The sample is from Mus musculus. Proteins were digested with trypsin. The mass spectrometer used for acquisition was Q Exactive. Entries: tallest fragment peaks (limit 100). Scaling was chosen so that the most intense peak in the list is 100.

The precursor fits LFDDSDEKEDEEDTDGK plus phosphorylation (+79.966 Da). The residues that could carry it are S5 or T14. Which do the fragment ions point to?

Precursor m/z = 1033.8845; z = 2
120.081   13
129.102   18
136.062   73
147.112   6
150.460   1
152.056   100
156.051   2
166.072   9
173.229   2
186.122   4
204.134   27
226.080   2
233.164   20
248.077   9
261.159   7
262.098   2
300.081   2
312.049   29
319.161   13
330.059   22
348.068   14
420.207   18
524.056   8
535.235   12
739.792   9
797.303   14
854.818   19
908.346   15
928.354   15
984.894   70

The observation of y4 at 420.207, y5 at 535.235 and y8 at 908.346 is consistent with S5 and inconsistent with T14. Site assignment: S5 (LFDDS(+79.97)DEKEDEEDTDGK).

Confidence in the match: 0.99
Assigned peaks:
ion	m/z
immonium F	120.081
y1-H2O	129.102
y1	147.112
y2-H2O	186.122
y2	204.134
a2	233.164
b2	261.159
y3	319.161
y4	420.207
y5	535.235
y13-H3PO4++	739.792
y14-H3PO4++	797.303
y15-H3PO4++	854.818
y8	908.346
y16-H3PO4++	928.354
prec-H3PO4++	984.894